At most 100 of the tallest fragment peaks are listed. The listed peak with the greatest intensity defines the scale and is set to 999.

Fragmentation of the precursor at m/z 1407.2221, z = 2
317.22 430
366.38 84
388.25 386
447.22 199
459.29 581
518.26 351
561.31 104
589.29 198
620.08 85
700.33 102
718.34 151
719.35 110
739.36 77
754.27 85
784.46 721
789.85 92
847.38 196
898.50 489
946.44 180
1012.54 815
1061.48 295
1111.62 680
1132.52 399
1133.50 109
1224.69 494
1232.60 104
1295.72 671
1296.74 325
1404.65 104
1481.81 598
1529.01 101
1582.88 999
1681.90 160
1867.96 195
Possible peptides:
  DFIAAAEEVDAVTWALVNNPEVAAGLK (99%)
Mods: none | Elemental formula: C127H197N31O41 | Calculated monoisotopic mass: 2812.4283 Da | Error: +0.5 ppm | Matched intensity: 87% | Cleavages seen: 19 of 26
Peak assignments:
mz,ion
317.22,y3
388.25,y4
447.22,b4
459.29,y5
518.26,b5
589.29,b6
700.33,b7-H2O
718.34,b7
784.46,y8
847.38,b8
898.50,y9
946.44,b9
1012.54,y10
1061.48,b10
1111.62,y11
1132.52,b11
1224.69,y12
1295.72,y13
1481.81,y14
1582.88,y15
1681.90,y16
1867.96,y18

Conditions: The biological source of the sample is Trichoplax sp. H2. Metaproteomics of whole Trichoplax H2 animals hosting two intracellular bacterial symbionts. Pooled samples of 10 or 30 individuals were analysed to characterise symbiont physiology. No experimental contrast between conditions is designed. The sample: material: whole animals. The protease here was trypsin. Tandem mass spectra were obtained on Q Exactive by means of HCD fragmentation.